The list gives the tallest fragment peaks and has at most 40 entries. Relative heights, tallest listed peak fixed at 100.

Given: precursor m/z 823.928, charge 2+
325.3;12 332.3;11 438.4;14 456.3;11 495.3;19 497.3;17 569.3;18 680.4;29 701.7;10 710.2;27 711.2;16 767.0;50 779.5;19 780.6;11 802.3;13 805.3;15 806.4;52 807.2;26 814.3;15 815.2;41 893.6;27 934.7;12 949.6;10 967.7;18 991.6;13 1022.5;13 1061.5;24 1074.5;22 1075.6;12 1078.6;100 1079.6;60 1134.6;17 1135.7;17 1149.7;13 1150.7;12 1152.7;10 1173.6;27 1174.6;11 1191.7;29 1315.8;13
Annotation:
mz,ion
332.3,y3 +QGK
495.3,y4 +Y
680.4,y6 +NA
779.5,y7 +V
893.6,y8 +N
1078.6,y10 +GQ
1191.7,y11 +L
710.2,y13^2 +NL
456.3,b4
569.3,b5 +L
967.7,b9
1152.7,b11 +NA
1315.8,b12 +Y
1061.5,y10-NH3
1173.6,y11-H2O
325.3,b3-H2O
438.4,b4-H2O
949.6,b9-H2O
1134.6,b11-H2O
815.2,p-H2O^2
780.6,y7 M+1
1079.6,y10 M+1
Peptide call: EVNLLGQNVNAYQGK [99%]
Formula: C71H115N21O24
Theoretical neutral mass: 1645.8424 Da
Explained intensity: 62%
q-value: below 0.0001
Residues the ladder does not order: E1-V2, N3-L4, G6-Q7, N10-A11, Q13-K15

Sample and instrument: The study's record names Bathymodiolus thermophilus and Bathymodiolus azoricus. Recorded for this sample: material: gill tissue. Enzyme: trypsin. MS2 resolution: low (0.5 m/z tolerance).